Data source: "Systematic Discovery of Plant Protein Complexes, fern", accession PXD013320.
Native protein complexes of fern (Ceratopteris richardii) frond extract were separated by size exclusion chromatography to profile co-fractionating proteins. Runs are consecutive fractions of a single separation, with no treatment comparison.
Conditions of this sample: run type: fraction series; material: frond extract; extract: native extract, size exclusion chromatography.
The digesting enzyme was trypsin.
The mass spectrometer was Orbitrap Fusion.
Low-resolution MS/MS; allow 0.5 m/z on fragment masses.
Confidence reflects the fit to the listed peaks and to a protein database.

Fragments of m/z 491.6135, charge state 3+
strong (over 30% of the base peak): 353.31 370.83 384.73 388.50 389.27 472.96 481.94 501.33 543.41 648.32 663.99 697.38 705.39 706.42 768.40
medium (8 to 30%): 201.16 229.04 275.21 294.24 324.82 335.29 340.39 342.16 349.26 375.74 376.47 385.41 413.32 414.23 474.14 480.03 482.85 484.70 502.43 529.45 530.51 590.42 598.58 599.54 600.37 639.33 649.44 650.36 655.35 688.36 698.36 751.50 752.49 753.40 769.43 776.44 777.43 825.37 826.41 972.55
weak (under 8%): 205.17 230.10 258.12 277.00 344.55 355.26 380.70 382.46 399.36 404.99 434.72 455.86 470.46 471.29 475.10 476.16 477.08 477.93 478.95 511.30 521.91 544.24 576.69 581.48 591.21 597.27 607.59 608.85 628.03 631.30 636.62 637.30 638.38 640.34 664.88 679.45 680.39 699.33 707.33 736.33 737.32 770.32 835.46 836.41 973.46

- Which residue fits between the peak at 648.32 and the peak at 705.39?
  The match is glycine (G): gap 57.07, residue mass 57.02.

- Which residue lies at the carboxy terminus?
  K, that is, lysine.

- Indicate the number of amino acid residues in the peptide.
  A total of 13 residues.

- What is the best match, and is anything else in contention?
  YLHPSVAGFLLQK
Match confidence: 0.99

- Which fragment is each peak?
  275.21	y(2)
501.33	y(4)
648.32	y(5)
324.82	y(5)(2+)
705.39	y(6)
353.31	y(6)(2+)
776.44	y(7)
481.94	y(9)(2+)
530.51	y(10)(2+)
511.30	b(4)
697.38	b(6)
349.26	b(6)(2+)
768.40	b(7)
384.73	b(7)(2+)
825.37	b(8)
413.32	b(8)(2+)
972.55	b(9)
543.41	b(10)(2+)
663.99	b(12)(2+)
258.12	y(2)-17
688.36	y(6)-17
340.39	b(6)-18(2+)
375.74	b(7)-18(2+)
388.50	y(7)(2+) or y(3)
502.43	y(4) isotope
649.44	y(5) isotope
698.36	b(6) isotope
706.42	y(6) isotope
769.43	b(7) isotope
777.43	y(7) isotope
826.41	b(8) isotope
973.46	b(9) isotope

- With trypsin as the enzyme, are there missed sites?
  There are none.

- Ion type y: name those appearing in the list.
  y2, y4, y5, y6, y7, y9 and y10.